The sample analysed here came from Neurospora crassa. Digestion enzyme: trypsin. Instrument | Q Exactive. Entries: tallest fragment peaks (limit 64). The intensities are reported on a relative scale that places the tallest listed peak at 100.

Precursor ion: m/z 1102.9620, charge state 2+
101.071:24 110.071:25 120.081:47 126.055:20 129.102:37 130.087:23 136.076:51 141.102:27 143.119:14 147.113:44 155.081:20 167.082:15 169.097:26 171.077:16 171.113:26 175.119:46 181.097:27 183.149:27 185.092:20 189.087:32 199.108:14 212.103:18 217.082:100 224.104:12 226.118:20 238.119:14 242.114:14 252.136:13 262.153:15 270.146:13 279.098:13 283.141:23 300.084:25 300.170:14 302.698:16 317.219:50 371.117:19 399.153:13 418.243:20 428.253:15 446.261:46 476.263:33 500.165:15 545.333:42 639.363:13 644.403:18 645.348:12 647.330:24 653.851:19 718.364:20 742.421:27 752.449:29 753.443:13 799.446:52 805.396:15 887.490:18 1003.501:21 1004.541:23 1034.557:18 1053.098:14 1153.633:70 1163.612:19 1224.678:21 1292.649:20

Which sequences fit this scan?
SEVDS[+79.9663]DAEEEFNEVVEGIK
Estimated probability: 95%
Also possible: none in contention

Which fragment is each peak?
b(2) at 217.082 | y(3) at 317.219 | imm. F at 120.081 | y(4) at 446.261 | y(1) at 147.113 | y(5) at 545.333 | y(1)-H2O at 129.102 | a(2) at 189.087 | y(1)-NH3 at 130.087 | y(11) at 1292.649 | y(10) at 1163.612 | y(9) at 1034.557 | y(8) at 887.490 | y(6) at 644.403 | y(4)-H2O at 428.253

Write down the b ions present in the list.
b2.